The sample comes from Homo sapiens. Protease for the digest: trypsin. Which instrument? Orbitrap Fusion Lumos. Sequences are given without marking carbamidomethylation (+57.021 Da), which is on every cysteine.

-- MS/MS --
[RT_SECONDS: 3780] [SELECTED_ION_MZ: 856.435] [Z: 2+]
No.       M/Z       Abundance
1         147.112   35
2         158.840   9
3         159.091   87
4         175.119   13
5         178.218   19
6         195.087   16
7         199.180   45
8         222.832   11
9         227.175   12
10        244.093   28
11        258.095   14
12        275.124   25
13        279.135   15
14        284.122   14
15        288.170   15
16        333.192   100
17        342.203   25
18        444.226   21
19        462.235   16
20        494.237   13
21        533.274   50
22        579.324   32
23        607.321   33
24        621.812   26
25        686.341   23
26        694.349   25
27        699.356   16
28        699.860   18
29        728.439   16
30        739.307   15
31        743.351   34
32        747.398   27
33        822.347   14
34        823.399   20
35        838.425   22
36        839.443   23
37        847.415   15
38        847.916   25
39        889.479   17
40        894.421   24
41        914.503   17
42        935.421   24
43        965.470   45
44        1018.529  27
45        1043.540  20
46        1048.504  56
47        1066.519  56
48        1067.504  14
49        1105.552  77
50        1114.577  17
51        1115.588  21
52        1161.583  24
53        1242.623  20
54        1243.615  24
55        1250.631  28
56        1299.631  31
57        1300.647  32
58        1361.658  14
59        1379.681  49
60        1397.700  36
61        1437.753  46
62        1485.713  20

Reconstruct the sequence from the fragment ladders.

Converting the precursor at m/z 856.435 (2+) to neutral mass gives 1710.855 Da.

y series from the C-terminal end, starting value H2O + H+ (19.018):
y1 147.112: +128.094 = K
y2 333.192: +186.080 = W
y3 462.235: +129.043 = E
y4 533.274: +71.039 = A
y6 747.398: +214.124 = perhaps L/I + T (order unknown)
y8 889.479: +142.081 = tentatively A + A
y9 1018.529: +129.050 = E
y10 1105.552: +87.023 = S
y11 1242.623: +137.071 = H
y12 1299.631: +57.008 = G
y(n) 1485.713: +186.082 = perhaps W, or A + D, or E + G, or S + V (order unknown)
From the last y ion up to MH+: 226.15 = tentatively L/I + L/I

Here is the b series, read from the N-terminus and starting from a proton (1.007):
b2 227.175: +226.168 = tentatively L/I + L/I
b3 342.203: +115.028 = D
b(n) 607.321: +265.118 = perhaps H + Q (order unknown)
b(n) 694.349: +87.028 = S
b(n) 823.399: +129.050 = E
b(n) 894.421: +71.022 = A
b(n) 965.470: +71.049 = A
b(n) 1066.519: +101.049 = T
b(n) 1250.631: +184.112 = perhaps A + L/I (order unknown)
b(n) 1379.681: +129.050 = E
From: last b ion; to: whole peptide (MH+ - H2O); difference: 314.17 = perhaps K + W (order unknown)

Across the two ladders, b 342.203 to the complement of y 1299.631: 71.04 = A
Across the two ladders, b 1066.519 to the complement of y 533.274: 113.08 = L/I

Sequence with mass gaps: <gap 226.168>DAGHSEAATLAEWK. Read L as L or I.

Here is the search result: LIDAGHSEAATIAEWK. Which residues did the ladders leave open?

226.168: LI, 226.168 by calculation
The peptide's calculated mass is 1710.858 Da.

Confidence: very high
Peak labels: 147.112: y1+, 159.091: Imm-W, 195.087: internal GH, 199.180: a2+, 227.175: b2+, 244.093: internal DAG, 333.192: y2+, 342.203: b3+, 444.226: y3-H2O+, 462.235: y3+, 533.274: y4+, 579.324: a6+, 607.321: b6+, 621.812: y11++, 694.349: b7+, 743.351: y14++, 747.398: y6+, 823.399: b8+, 847.916: precursor-NH3++, 889.479: y8+, 894.421: b9+, 965.470: b10+, 1018.529: y9+, 1048.504: b11-H2O+, 1066.519: b11+, 1105.552: y10+, 1161.583: b12-H2O+, 1242.623: y11+, 1250.631: b13+, 1299.631: y12+, 1361.658: b14-H2O+, 1379.681: b14+, 1485.713: y14+